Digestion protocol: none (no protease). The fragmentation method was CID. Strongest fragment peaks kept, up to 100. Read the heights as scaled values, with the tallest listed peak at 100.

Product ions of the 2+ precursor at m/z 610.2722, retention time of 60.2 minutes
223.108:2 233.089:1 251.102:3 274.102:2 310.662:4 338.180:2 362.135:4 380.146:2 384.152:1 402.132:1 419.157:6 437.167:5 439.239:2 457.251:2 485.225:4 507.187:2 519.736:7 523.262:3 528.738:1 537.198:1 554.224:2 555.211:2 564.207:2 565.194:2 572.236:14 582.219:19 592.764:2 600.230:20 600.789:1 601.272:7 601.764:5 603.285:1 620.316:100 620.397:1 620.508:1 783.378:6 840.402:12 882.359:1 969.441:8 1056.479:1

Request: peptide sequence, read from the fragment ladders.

The precursor, m/z 610.2722 with charge state 2+, has neutral mass 1218.530 Da.

For the y series, read from the C-terminus and start from water plus a proton (19.018):
y2 338.180: +319.162 = a gap that fits R + Y (order open)
y4 523.262: +185.082 = a gap that fits A + N, or G + Q (order open)
y5 620.316: +97.054 = P
y6 783.378: +163.062 = Y
y7 840.402: +57.024 = G
y8 969.441: +129.039 = E
y9 1056.479: +87.038 = S
Gap between the last y ion and the whole peptide (MH+): 163.06 = Y

From the N-terminus, the b series, with one proton (1.007) as its origin:
b2 251.102: +250.095 = a gap that fits C + F, or S + Y (order open)
b3 380.146: +129.044 = E
b4 437.167: +57.021 = G
b5 600.230: +163.063 = Y
b 882.359: +282.129 = a gap of unknown composition
From the final b ion to the full peptide (MH+, water subtracted): 319.17 = a gap that fits R + Y (order open)

Result: YSEGYP[gap 185.082][gap 319.162], incomplete where a mass is shown.

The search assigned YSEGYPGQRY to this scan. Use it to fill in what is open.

Gap 185.082 -> GQ (185.080)
Gap 319.162 -> RY (319.164)
Its calculated mass is 1218.531 Da, and the precursor gives 1218.530.

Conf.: very high, 99%
Peak annotations: y(5) (620.316); b(5) (600.230); b(5)-H2O (582.219); a(5) (572.236); y(7) (840.402); y(8) (969.441); b(9)++ (519.736); parent-H2O++ (601.272); b(4)-H2O (419.157); y(6) (783.378); b(4) (437.167); parent-NH3++ (601.764); b(3)-H2O (362.135); y(8)++ (485.225); y(5)++ (310.662); y(4) (523.262); b(2) (251.102); y(2) (338.180); a(2) (223.108); b(3) (380.146); SEG internal (274.102); PGQR internal (439.239); y(9) (1056.479); b(2)-H2O (233.089); y(5)-NH3 (603.285); y(9)++ (528.738); b(8) (882.359)